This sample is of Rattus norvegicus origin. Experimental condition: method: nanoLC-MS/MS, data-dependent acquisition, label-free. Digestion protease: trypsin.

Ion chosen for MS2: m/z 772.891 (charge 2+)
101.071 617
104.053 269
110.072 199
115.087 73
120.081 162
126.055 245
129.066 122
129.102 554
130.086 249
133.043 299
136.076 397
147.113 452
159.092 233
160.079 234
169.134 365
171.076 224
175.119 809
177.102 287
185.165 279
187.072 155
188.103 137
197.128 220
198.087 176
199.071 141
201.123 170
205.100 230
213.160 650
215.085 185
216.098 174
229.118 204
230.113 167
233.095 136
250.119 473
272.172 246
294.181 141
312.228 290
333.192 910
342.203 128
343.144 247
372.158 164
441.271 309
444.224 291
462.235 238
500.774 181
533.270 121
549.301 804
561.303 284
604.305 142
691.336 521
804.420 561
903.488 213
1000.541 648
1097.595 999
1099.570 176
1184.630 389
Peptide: MTQSPPVLSASVGDR
Confidence in the match: secure
Other possibilities: none found
Formula: C64H109N19O23S; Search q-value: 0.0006; Organism: Rattus norvegicus; Specificity: one end was not made by the enzyme; Residues whose order the peaks leave open: M1-T2, S11-D14
Peak identities: 101.071 is imm Q; 104.053 is imm M; 175.119 is y1; 205.100 is a2; 215.085 is b2-18; 233.095 is b2; 294.181 is int PPV; 343.144 is b3-18; 500.774 is y10(2+); 533.270 is y5; 549.301 is y11(2+); 604.305 is y6; 691.336 is y7; 804.420 is y8; 903.488 is y9; 1000.541 is y10; 1097.595 is y11; 1184.630 is y12